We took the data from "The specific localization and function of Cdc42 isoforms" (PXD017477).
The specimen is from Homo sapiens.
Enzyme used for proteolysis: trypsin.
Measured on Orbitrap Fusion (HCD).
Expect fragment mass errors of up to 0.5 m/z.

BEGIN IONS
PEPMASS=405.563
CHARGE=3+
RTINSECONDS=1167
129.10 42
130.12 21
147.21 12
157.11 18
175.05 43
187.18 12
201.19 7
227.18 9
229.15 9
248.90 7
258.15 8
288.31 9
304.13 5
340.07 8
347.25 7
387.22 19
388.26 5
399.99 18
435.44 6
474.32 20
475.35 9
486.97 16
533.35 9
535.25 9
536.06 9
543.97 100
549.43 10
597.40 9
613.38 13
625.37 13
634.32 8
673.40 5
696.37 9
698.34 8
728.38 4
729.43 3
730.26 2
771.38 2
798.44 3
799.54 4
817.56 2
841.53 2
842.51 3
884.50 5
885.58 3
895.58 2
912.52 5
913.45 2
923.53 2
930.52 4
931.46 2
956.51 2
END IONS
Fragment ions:
ion	m/z
y1 +K	147.21
y3++ +II	187.18
y10++	543.97
b6	613.38
b7 +D	728.38
b8 +N	842.51
a2	229.15
y1-H2O or b2++	129.10
prec-H2O+++	399.99
Best match: KKSDGPDNIIK - 0.99
Mods: none; Theoretical neutral mass: 1213.6667 Da; Matched intensity: 37%; Bonds covered: 5 of 10; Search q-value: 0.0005; Protein: Piezo-type mechanosensitive ion channel component 2 (PIEZO2, Q9H5I5); Residues: 1633-1643; Precursor neutral mass: 1213.667 Da; Stretches of unproven order: K2-P6